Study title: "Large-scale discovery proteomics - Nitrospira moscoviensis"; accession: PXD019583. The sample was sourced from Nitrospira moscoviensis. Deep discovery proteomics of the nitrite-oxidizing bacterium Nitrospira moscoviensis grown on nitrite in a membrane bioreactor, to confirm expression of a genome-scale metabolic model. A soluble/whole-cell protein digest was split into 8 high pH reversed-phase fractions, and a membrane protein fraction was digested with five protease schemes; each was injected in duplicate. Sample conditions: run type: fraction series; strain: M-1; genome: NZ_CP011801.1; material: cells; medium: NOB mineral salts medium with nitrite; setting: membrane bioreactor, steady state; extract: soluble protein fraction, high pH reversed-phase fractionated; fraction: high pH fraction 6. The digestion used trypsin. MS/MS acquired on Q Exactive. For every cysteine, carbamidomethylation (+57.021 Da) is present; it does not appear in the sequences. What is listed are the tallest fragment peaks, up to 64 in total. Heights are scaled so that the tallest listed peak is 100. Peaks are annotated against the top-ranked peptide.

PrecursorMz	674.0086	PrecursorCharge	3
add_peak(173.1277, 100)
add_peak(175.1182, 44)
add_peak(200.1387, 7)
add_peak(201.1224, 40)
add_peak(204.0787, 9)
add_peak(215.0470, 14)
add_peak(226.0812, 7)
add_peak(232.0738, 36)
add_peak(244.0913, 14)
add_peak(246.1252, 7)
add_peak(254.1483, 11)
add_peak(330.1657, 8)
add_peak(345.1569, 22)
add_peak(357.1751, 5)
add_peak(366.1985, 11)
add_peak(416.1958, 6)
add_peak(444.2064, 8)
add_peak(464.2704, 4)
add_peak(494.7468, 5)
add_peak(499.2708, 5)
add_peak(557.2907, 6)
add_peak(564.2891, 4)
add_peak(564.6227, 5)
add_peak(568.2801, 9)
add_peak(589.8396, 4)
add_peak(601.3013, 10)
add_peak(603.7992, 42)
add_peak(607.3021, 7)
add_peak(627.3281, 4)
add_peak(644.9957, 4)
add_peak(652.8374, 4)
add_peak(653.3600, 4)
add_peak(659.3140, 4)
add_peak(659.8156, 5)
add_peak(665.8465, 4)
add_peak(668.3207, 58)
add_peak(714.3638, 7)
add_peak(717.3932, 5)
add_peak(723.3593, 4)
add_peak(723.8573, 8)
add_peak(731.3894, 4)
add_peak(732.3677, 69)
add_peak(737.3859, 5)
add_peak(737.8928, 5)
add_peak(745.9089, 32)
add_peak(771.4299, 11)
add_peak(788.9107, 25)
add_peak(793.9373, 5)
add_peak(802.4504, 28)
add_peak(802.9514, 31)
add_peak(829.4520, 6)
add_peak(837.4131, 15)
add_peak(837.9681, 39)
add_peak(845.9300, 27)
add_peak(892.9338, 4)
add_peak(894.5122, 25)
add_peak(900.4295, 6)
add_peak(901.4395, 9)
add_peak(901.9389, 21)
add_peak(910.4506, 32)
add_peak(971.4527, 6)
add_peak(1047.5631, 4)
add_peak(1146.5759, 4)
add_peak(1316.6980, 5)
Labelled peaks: 173.1277 = a2+, 175.1182 = y1+, 201.1224 = b2+, 226.0812 = internal EN-H2O, 244.0913 = internal EN, 330.1657 = b3+, 357.1751 = internal LEN, 366.1985 = y6++, 444.2064 = b4+, 494.7468 = y9++, 499.2708 = y4-NH3+, 557.2907 = b5+, 564.2891 = y15+++, 564.6227 = y15+++ iso1, 568.2801 = y10++, 603.7992 = y11++, 607.3021 = y16+++, 627.3281 = y5-NH3+, 644.9957 = y17+++, 659.3140 = y12-H2O++, 659.8156 = y12-H2O++ iso1, 668.3207 = y12++, 714.3638 = y6-NH3+, 723.3593 = y13-H2O++, 723.8573 = y13-NH3++, 731.3894 = y6+, 732.3677 = y13++, 788.9107 = y14++, 837.4131 = y15-NH3++, 845.9300 = y15++, 900.4295 = y8-NH3+, 901.4395 = y16-H2O++, 901.9389 = y16-NH3++, 910.4506 = y16++, 971.4527 = y9-NH3+
Leading candidate: SLENLKEAFAGESQANRR, probability 99%
Chemical formula: C84H138N28O30
Intensity explained: 64%
Backbone bonds with an ion: 11 of 17
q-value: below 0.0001
Measured neutral mass: 2019.004 Da